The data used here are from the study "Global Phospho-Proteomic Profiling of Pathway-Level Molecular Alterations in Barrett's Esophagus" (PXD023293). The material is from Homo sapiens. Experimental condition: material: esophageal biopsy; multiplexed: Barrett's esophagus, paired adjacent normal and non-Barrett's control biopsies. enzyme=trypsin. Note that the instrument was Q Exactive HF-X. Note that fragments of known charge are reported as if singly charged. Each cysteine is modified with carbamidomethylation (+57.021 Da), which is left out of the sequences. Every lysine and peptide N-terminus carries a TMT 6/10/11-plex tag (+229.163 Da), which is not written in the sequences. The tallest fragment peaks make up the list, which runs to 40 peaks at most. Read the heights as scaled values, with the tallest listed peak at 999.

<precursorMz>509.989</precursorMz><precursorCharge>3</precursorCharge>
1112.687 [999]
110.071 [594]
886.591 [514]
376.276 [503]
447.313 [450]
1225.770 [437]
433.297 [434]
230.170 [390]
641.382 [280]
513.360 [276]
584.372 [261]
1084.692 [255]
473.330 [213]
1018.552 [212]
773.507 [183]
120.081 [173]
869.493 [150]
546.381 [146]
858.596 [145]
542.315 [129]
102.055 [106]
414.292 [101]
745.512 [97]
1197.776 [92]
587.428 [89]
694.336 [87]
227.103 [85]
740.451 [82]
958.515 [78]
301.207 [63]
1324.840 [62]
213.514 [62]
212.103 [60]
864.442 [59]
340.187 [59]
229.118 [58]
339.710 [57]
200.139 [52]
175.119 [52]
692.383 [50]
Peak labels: [(376.276, "y(1) +K"), (433.297, "y(2) +G"), (546.381, "y(3) +L"), (301.207, "b(1) +A"), (542.315, "b(4) +PGS"), (641.382, "b(5) +V"), (740.451, "b(6) +V"), (869.493, "b(7) +E"), (1112.687, "y(9)-H2O"), (102.055, "Imm-E"), (230.170, "whole tag")]
Candidate: APGSVVELLGK
Certainty: 99%
Mods: only the fixed ones; Calculated mass: 1526.9438 Da; Matched intensity: 40%; Backbone bonds with an ion: 8 of 10; Organism: Homo sapiens; Order taken from the database: P2-S4